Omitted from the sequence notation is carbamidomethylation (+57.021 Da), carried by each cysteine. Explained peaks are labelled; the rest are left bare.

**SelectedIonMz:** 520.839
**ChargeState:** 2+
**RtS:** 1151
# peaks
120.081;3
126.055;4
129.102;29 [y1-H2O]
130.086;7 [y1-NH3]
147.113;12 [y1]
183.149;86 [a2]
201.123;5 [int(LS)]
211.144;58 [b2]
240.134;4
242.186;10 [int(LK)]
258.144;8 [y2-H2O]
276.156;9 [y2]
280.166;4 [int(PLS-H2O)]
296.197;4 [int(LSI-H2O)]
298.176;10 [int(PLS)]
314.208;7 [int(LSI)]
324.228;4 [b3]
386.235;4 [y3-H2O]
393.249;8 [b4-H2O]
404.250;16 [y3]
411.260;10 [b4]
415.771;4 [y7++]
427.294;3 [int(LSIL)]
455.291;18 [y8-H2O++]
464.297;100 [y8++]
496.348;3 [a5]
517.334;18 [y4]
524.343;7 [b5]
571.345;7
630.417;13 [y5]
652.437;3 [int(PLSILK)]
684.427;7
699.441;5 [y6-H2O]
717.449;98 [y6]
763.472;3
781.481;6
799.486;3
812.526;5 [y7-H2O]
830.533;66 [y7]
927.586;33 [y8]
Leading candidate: LPLSILKEK
Confidence: 0.99
Alternative assignments: none found
Mods: none; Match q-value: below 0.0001; Neutral mass: 1039.663 Da; Stretches of unproven order: none

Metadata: Proteins were digested with trypsin. Measured on Orbitrap Exploris 480.